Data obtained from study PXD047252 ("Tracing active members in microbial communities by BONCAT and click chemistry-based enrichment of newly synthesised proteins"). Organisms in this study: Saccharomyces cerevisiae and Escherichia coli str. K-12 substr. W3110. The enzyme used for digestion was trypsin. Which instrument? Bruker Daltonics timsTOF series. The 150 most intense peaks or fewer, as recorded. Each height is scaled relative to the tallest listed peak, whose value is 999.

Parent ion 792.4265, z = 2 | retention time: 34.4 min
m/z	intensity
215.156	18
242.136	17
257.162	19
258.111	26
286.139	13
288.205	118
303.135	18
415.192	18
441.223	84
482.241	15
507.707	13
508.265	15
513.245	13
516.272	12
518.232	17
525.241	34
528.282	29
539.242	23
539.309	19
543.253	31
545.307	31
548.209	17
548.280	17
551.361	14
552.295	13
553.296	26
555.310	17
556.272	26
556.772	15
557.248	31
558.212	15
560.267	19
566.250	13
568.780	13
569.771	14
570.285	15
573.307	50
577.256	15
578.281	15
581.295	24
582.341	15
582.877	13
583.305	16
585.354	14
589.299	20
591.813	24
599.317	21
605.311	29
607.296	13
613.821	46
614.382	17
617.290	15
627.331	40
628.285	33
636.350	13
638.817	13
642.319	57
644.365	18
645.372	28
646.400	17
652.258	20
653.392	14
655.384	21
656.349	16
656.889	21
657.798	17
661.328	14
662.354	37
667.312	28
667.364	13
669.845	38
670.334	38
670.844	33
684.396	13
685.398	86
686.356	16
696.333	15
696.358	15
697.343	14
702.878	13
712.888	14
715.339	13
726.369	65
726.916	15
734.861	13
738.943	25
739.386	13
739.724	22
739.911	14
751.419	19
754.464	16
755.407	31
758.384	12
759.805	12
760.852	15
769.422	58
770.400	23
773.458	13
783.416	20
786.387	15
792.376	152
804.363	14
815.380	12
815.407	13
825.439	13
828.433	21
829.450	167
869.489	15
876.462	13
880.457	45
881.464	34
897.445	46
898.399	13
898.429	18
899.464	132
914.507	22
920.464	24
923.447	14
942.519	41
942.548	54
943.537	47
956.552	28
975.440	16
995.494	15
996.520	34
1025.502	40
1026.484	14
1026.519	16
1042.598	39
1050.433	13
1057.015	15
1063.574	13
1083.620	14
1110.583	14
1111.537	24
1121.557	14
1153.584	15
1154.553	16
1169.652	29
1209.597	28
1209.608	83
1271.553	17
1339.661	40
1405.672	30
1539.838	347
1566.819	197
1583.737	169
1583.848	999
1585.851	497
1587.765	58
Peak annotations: [(288.21, "y2 +LR"), (545.31, "y5 +AAD"), (644.37, "y6 +V"), (829.45, "y8 +GQ"), (942.55, "y9 +I"), (1169.65, "y11 +QV"), (415.19, "b4"), (543.25, "b5 +Q"), (642.32, "b6 +V"), (755.41, "b7 +I"), (1110.58, "b11"), (528.28, "y5-NH3"), (525.24, "b5-H2O"), (923.45, "b9-NH3"), (696.36, "b14-H2O++"), (783.42, "precursor-H2O++"), (1583.85, "precursor")]
Peptide candidates:
* [Carbamyl]-GADKQVIGQVAADLR (confidence 20%)
* GADK[Carbamyl]QVIGQVAADLR (confidence 10%)
* none of these (confidence 70%)
Observed mass: 1582.838 Da